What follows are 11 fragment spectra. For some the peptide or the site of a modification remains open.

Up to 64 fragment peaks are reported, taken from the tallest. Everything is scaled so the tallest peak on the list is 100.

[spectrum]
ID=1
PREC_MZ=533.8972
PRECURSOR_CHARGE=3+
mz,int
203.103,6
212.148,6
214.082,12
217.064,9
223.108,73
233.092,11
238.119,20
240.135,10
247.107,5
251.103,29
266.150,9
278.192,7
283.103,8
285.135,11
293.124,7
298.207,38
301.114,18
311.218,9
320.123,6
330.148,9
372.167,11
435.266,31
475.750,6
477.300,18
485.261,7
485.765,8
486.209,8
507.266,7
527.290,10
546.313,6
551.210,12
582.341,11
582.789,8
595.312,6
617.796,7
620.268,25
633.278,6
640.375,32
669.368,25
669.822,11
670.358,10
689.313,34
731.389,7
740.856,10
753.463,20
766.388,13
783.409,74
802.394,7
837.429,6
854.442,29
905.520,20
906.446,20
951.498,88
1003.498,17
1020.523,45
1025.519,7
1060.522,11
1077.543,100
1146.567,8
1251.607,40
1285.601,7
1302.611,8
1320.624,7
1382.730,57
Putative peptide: YSSSGS[Phospho]PANSFHFK[Label:2H(4)]
Estimated probability: 70%
Alternatives: YSSS[Phospho]GSPANSFHFK[Label:2H(4)] - 25%
The doubt is over which residue is modified.
Species: Homo sapiens
Precursor neutral mass: 1598.670 Da
Marked peaks (first sequence):
1077.543 y10-H3PO4
951.498 y8
783.409 y6
223.108 a2
1020.523 y9-H3PO4
1251.607 y12-H3PO4
298.207 y2
435.266 y3
251.103 b2
854.442 y7
669.368 y5
766.388 y6-NH3
551.210 b6-H3PO4
582.341 y4
285.135 internal FH
669.822 y13-H3PO4²⁺
372.167 internal SFH
233.092 b2-H2O
486.209 internal NSFH
582.789 y11-H3PO4²⁺
320.123 b3-H2O
837.429 y7-NH3

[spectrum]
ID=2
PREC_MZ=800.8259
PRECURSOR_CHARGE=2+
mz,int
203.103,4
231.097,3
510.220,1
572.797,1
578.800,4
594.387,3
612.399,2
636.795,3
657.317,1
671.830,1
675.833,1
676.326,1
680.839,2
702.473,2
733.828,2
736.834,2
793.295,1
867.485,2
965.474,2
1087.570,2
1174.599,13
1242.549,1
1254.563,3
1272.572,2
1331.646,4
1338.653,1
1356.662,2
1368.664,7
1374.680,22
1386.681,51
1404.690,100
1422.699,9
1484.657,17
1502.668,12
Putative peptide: TESGYGS[Phospho]ESS[Phospho]LR[Label:13C(6)]R[Label:13C(6)]
Estimated probability: 20%
Alternatives: TES[Phospho]GYGSESS[Phospho]LR[Label:13C(6)]R[Label:13C(6)] - 20%; TES[Phospho]GYGSES[Phospho]SLR[Label:13C(6)]R[Label:13C(6)] - 20%; TESGYGS[Phospho]ES[Phospho]SLR[Label:13C(6)]R[Label:13C(6)] - 15%
The doubt is over which residue is modified.
Precursor neutral mass: 1599.637 Da
Marked peaks (first sequence):
203.103 a2
231.097 b2
636.795 y11-H3PO4²⁺
965.474 y8-H3PO4
1272.572 y11-H3PO4
612.399 y5-H3PO4
793.295 b8-H3PO4

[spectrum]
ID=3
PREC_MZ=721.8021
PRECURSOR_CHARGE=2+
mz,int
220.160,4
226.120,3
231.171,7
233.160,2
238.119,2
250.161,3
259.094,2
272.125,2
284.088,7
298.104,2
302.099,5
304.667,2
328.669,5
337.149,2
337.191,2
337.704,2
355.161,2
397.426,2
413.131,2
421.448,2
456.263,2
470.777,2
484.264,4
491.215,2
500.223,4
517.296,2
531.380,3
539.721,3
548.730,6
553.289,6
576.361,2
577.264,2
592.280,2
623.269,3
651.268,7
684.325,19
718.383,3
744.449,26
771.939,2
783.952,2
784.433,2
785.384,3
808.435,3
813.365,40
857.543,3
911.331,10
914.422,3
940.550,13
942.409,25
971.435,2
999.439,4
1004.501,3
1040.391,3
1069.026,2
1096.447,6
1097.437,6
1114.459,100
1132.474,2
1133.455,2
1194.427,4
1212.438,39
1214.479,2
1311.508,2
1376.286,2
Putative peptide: R[Label:13C(6)]SSFS[Phospho]MEEGDVL
Estimated probability: 98%
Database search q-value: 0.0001
Species: Homo sapiens
Precursor neutral mass: 1441.590 Da
Marked peaks:
1114.459 b10-H3PO4
813.365 b7-H3PO4
1212.438 b10
942.409 b8-H3PO4
684.325 b6-H3PO4
231.171 y2
651.268 b5
284.088 internal EGD-H2O
553.289 b5-H3PO4
302.099 internal EGD
484.264 b4
500.223 b9-H3PO4²⁺
1194.427 b10-H2O
999.439 b9-H3PO4
250.161 b2
1040.391 b8
623.269 a5
337.191 b3
1311.508 b11
259.094 internal EE
272.125 internal GDV

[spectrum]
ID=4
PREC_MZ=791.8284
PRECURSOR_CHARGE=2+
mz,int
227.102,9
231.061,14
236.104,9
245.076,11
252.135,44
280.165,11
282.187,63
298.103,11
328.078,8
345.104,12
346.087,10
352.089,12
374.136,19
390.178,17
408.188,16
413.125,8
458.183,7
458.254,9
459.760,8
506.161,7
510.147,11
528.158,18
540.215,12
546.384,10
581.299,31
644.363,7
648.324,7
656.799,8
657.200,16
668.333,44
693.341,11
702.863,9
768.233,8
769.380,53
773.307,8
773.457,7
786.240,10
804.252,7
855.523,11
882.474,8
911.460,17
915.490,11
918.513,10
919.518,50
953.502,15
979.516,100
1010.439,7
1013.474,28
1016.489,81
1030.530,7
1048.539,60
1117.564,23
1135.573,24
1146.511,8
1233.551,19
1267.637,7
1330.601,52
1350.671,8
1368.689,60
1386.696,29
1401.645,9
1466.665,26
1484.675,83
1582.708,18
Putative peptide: T[Phospho]APSS[Phospho]PLTSPSDTR[Label:13C(6)]
Estimated probability: 98%
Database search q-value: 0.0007
Species: Homo sapiens
Precursor neutral mass: 1581.642 Da
Marked peaks:
979.516 y9
282.187 y2
1048.539 y10-H3PO4
769.380 y7
1330.601 y12
668.333 y6
252.135 b3-H3PO4
581.299 y5
1135.573 y11-H3PO4
1233.551 y11
352.089 internal PSS[Phospho]
1401.645 y13
656.799 y12-H2O²⁺
882.474 y8
1146.511 y10
506.161 b5-H3PO4

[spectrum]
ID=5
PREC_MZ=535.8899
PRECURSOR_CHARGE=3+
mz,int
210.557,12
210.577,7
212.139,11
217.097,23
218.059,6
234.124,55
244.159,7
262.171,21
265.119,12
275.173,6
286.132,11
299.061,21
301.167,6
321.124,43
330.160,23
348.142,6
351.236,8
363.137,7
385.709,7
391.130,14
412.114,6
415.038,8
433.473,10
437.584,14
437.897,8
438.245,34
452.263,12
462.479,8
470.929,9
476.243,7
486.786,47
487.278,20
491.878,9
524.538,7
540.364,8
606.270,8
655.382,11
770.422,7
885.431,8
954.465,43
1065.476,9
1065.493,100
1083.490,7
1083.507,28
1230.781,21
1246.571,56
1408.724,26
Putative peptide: NFYES[Phospho]DDDQK[Label:2H(4)]EK[Label:2H(4)]
Estimated probability: 65%
Alternatives: NFY[Phospho]ESDDDQK[Label:2H(4)]EK[Label:2H(4)] - 10%
The doubt is over which residue is modified.
Precursor neutral mass: 1604.648 Da
Marked peaks (first sequence):
1246.571 y10-H3PO4
234.124 a2
954.465 y8-H3PO4
1083.507 y9-H3PO4
262.171 y2-H2O
655.382 y5
885.431 y7
540.364 y4
385.709 y6²⁺
770.422 y6

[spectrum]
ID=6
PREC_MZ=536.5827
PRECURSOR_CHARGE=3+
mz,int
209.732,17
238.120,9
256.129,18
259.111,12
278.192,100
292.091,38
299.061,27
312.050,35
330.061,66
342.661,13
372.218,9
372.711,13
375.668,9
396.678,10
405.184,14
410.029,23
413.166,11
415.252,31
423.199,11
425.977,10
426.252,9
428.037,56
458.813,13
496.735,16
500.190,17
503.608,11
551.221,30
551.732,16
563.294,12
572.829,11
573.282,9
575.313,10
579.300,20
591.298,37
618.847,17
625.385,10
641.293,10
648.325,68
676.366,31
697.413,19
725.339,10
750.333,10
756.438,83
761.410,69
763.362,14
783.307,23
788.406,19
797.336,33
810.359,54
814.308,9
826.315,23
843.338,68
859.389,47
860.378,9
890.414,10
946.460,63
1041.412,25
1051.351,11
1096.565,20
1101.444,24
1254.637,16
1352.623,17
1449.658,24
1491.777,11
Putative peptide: SAPASPTHPGLM[Oxidation]S[Phospho]PR[Label:13C(6)]
Estimated probability: 80%
Precursor neutral mass: 1606.726 Da
Marked peaks:
278.192 y2
761.410 y7-H3PO4
859.389 y7
1449.658 y13
1096.565 y10-H3PO4
256.129 b3
1352.623 y12
1254.637 y12-H3PO4
423.199 internal SPTH
641.293 y11²⁺
725.339 y13²⁺
573.282 b12-H2O²⁺
238.120 b3-H2O

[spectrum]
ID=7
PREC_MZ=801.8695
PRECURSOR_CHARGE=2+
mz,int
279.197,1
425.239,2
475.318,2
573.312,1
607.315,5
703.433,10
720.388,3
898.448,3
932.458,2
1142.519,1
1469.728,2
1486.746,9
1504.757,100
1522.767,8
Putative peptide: SLR[Label:13C(6)]EDQQS[Phospho]FTGSR[Label:13C(6)]
Estimated probability: 85%
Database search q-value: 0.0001
Species: Homo sapiens
Precursor neutral mass: 1601.724 Da
Marked peaks:
607.315 b5
898.448 y8-H3PO4
932.458 b8-H3PO4
1142.519 y10-H3PO4
573.312 y5

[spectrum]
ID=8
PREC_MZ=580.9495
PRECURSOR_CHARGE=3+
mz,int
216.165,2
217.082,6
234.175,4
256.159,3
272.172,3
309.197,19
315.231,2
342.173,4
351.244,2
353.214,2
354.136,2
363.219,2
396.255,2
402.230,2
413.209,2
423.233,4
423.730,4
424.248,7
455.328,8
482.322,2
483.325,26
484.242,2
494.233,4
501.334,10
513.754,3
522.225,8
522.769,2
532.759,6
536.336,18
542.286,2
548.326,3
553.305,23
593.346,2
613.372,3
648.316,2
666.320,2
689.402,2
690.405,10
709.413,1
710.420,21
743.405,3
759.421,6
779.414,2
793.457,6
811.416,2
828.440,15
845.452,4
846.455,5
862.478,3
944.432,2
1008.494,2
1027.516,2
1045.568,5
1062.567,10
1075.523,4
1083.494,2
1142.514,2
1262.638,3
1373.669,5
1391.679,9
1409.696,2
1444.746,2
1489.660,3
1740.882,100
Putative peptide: TK[Label:2H(4)]ETDSPST[Phospho]PGK[Label:2H(4)]DQR[Label:13C(6)]
Estimated probability: 80%
Precursor neutral mass: 1739.827 Da
Marked peaks:
710.420 y6
309.197 y2
793.457 y7-H3PO4
234.175 b2
1075.523 y9
1489.660 y13-H2O
613.372 y5
363.219 b3
1409.696 y13-H3PO4
216.165 b2-H2O
648.316 b6-H2O
666.320 b6

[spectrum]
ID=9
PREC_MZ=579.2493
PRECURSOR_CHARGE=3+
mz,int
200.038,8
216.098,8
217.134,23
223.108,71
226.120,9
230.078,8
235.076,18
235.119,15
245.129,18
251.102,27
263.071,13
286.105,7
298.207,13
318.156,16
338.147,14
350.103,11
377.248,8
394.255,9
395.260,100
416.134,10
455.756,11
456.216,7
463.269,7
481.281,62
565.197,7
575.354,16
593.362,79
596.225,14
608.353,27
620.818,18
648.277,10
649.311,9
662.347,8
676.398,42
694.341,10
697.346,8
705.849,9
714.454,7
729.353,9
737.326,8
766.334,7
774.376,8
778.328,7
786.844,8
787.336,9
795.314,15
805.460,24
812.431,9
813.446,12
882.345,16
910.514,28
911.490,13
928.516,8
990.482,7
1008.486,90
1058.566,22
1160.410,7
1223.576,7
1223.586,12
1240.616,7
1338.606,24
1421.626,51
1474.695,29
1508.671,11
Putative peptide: YSM[Oxidation]DNTPHT[Phospho]PTPFK[Label:2H(4)]
Estimated probability: 95%
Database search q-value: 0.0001
Species: Homo sapiens
Precursor neutral mass: 1734.726 Da
Marked peaks:
395.260 y3
1008.486 y8
593.362 y5
223.108 a2
676.398 y6-H3PO4
1474.695 y13-H3PO4
910.514 y8-H3PO4
251.102 b2
1338.606 y11
217.134 internal PF-CO
235.076 internal SM[Oxidation]
245.129 internal PF
620.818 y11-H3PO4²⁺
575.354 y5-H2O
235.119 internal PH
263.071 internal M[Oxidation]D
298.207 y2
1508.671 y13-CH4SO
455.756 y8-H3PO4²⁺
350.103 internal SM[Oxidation]D
694.341 y12-H3PO4²⁺
416.134 internal PHT[Phospho]
774.376 y6
230.078 internal DN
216.098 internal NT
786.844 y13²⁺
377.248 y3-H2O
456.216 y7²⁺
778.328 y13-NH3²⁺
1223.576 y10
990.482 y8-H2O
1240.616 y11-H3PO4

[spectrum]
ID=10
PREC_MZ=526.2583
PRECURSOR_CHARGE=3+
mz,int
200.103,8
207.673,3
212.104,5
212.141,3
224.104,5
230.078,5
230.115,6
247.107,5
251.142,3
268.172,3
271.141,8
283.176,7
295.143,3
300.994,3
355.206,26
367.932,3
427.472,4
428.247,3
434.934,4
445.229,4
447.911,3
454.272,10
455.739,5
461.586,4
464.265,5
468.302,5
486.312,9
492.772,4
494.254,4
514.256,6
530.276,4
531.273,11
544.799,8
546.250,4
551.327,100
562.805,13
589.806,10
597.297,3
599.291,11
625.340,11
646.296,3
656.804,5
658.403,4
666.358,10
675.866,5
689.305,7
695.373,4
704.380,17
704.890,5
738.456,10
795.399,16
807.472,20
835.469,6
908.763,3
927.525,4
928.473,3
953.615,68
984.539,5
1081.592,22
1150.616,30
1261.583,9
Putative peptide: AGTVS[Phospho]PGK[Label:2H(4)]EDPVSSR[Label:13C(6)]
Estimated probability: 99%
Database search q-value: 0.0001
Species: Homo sapiens
Precursor neutral mass: 1575.753 Da
Marked peaks:
551.327 y5
1150.616 y11-H3PO4
355.206 y3
1081.592 y10
704.380 y14-H3PO4²⁺
795.399 y7
562.805 b12-H3PO4²⁺
625.340 y12-H3PO4²⁺
531.273 internal PGK[Label:2H(4)]ED
666.358 y6
454.272 y4
230.115 b3
464.265 y8²⁺
984.539 y9
212.104 b3-H2O
675.866 y13-H3PO4²⁺
492.772 y9²⁺
927.525 y8
928.473 b10-H3PO4
268.172 y2
646.296 b13-H2O²⁺
251.142 y2-NH3

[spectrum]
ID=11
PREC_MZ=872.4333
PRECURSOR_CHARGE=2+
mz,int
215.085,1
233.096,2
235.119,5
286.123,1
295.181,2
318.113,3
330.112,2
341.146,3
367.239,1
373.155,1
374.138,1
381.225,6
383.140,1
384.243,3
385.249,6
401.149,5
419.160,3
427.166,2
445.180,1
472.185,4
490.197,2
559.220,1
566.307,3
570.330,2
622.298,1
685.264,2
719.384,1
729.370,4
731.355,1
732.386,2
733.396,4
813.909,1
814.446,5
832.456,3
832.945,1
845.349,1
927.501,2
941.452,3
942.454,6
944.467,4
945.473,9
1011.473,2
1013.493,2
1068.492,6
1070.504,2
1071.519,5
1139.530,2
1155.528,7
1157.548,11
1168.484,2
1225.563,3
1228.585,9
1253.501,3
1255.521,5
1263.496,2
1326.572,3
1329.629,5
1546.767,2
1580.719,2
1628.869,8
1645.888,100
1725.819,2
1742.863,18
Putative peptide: R[Label:13C(6)]LASTS[Phospho]DIEEK[Label:2H(4)]ENR[Label:13C(6)]
Estimated probability: 20%
Alternatives: R[Label:13C(6)]LAS[Phospho]TSDIEEK[Label:2H(4)]ENR[Label:13C(6)] - 10%; R[Label:13C(6)]LAST[Phospho]SDIEEK[Label:2H(4)]ENR[Label:13C(6)] - 5%
The doubt is over which residue is modified.
Precursor neutral mass: 1742.852 Da
Marked peaks (first sequence):
814.446 y6
832.456 b8-H3PO4
927.501 y7
295.181 y2
719.384 b7-H3PO4

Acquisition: Organism of origin: Homo sapiens. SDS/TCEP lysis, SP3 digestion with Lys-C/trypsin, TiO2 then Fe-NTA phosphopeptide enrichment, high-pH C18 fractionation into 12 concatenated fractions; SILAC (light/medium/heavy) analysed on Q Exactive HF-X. The proteins were cleaved with trypsin. Recorded on Q Exactive HF-X. Fragment m/z values are singly charged equivalents where a charge could be assigned, and as recorded otherwise.